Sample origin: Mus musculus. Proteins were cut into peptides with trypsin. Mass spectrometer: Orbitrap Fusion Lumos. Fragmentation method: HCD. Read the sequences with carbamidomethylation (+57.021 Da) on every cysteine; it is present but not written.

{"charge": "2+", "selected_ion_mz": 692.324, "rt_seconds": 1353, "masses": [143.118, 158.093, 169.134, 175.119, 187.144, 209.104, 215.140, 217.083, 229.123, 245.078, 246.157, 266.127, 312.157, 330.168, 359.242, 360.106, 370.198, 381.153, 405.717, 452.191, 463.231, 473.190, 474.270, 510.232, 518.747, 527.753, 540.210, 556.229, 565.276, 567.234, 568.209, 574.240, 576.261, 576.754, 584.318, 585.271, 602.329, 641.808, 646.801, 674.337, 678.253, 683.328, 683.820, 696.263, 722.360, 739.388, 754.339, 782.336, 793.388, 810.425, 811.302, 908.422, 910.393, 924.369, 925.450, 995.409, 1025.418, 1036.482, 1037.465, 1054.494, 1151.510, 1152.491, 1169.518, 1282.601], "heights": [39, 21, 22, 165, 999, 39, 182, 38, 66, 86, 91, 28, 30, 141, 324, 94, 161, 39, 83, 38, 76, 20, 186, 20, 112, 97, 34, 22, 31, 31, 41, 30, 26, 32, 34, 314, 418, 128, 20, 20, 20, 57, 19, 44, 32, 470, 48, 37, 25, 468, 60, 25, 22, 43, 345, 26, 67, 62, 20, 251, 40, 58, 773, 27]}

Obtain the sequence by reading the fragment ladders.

The precursor has m/z 692.324 and charge 2+, which gives a neutral mass of 1382.633 Da.

The y-ion series, read from the C-terminus, with a start of 19.018 (water plus a proton):
y1 175.119: +156.101 = R
y2 246.157: +71.038 = A
y3 359.242: +113.085 = L/I
y4 474.270: +115.028 = D
y5 602.329: +128.059 = Q
y6 739.388: +137.059 = H
y7 810.425: +71.037 = A
y8 925.450: +115.025 = D
y9 1054.494: +129.044 = E
y10 1169.518: +115.024 = D
y11 1282.601: +113.083 = L/I
End of the y ladder to MH+: 101.04 = T

For the b series, read from the N-terminus and start from a proton (1.007):
b2 215.140: +214.133 = maybe L/I + T; order not shown
b3 330.168: +115.028 = D
b5 574.240: +244.072 = maybe D + E, or M(+15.99) + P; order not shown
b7 782.336: +208.096 = maybe A + H; order not shown
b8 910.393: +128.057 = Q
b9 1025.418: +115.025 = D
MH+ - H2O - last b ion: 340.21 = a stretch that the mass alone does not identify

Peptide: TLDEDAHQDIAR | calculated mass: 1382.643 Da. Telling L from I takes more than these masses.

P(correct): 90%
Explained peaks: 175.119 (y1); 246.157 (y2); 359.242 (y3); 474.270 (y4); 602.329 (y5); 739.388 (y6); 370.198 (y6^2); 810.425 (y7); 405.717 (y7^2); 925.450 (y8); 463.231 (y8^2); 1054.494 (y9); 527.753 (y9^2); 1169.518 (y10); 585.271 (y10^2); 1282.601 (y11); 641.808 (y11^2); 215.140 (b2); 330.168 (b3); 574.240 (b5); 782.336 (b7); 910.393 (b8); 1025.418 (b9); 158.093 (y1-NH3); 584.318 (y5-H2O); 722.360 (y6-NH3); 908.422 (y8-NH3); 1036.482 (y9-H2O); 1037.465 (y9-NH3); 518.747 (y9-H2O^2); 1151.510 (y10-H2O); 1152.491 (y10-NH3); 576.261 (y10-H2O^2); 576.754 (y10-NH3^2); 312.157 (b3-H2O); 556.229 (b5-H2O); 187.144 (a2); 754.339 (a7); 683.328 (p-H2O^2); 683.820 (p-NH3^2); 209.104 (int. AH); 217.083 (int. DE-CO); 245.078 (int. DE); 266.127 (int. HQ); 360.106 (int. DED); 381.153 (int. HQD); 452.191 (int. DAHQ); 473.190 (int. LDED)